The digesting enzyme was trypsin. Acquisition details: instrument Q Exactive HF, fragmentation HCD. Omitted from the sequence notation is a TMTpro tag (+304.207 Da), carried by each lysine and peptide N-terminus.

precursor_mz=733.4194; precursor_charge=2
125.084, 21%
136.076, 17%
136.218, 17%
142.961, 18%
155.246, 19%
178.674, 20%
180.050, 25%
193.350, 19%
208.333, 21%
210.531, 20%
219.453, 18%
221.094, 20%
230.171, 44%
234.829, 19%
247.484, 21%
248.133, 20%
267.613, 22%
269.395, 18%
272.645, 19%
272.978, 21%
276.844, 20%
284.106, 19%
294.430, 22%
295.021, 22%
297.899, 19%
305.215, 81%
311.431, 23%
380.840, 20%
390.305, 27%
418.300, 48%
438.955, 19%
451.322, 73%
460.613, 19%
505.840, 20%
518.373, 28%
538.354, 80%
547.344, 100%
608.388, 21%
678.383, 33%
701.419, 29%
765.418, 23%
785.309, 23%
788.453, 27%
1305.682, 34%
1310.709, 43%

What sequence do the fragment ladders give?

The precursor has m/z 733.4194 and charge 2+, which gives a neutral mass of 1464.824 Da.

Series: y; read from: C-terminus; start: water plus a proton (19.018):
y1 451.322: +432.304 = K(+304.21)
y2 538.354: +87.032 = S
y3 701.419: +163.065 = Y
y4 788.453: +87.034 = S
Difference between MH+ and the last y ion: 677.38 = a gap, left open

b ions, from the N-terminus, starting at a proton (1.007):
b1 418.300: +417.293 = L/I with the terminal +304.21
b2 547.344: +129.044 = E
b3 678.383: +131.039 = M
b4 765.418: +87.035 = S
(MH+ - H2O) less the final b ion: 682.40 = a gap, left open

The assignment is LEMSYSK, and calculation gives its mass as 1464.814 Da. Note that the steps do not separate L from I.

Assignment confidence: very strong
Labelled peaks:
m/z 451.32: y1
m/z 538.35: y2
m/z 701.42: y3
m/z 788.45: y4
m/z 418.30: b1
m/z 547.34: b2
m/z 678.38: b3
m/z 765.42: b4
m/z 390.31: a1
m/z 136.08: imm(Y)
m/z 305.22: tag ion